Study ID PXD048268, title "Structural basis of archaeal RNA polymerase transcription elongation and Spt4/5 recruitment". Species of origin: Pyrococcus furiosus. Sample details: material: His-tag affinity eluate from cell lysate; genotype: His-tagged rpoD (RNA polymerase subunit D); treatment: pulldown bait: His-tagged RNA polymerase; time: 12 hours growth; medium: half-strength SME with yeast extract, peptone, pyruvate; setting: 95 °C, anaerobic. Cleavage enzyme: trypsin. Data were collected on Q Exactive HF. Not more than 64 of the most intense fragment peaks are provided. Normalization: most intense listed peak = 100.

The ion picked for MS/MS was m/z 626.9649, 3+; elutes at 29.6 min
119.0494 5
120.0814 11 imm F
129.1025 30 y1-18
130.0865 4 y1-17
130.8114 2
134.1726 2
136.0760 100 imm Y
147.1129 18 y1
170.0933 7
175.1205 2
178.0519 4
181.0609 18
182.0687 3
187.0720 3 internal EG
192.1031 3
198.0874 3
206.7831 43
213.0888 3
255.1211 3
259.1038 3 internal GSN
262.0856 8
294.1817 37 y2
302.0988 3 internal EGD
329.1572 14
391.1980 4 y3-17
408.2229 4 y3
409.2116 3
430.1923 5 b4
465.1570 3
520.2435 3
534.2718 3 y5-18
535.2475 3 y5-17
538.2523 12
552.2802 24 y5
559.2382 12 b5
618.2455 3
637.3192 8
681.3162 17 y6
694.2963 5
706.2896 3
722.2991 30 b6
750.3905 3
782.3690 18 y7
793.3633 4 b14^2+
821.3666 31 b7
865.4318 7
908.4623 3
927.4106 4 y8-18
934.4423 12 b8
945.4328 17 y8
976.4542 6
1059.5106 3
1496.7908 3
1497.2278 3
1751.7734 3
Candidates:
#1 KEGDEYVIYTEGSNFK, probability 99%
Modifications: none
Chemical formula: C84H123N19O30
Mass error: +2.4 ppm
Intensity explained: 67%
Cleavages seen: 11 of 15
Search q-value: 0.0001
Protein match: DNA-directed RNA polymerase subunit Rpo1C (rpo1C, Q8U0M5)
Location: 238-253
Neutral mass: 1877.873 Da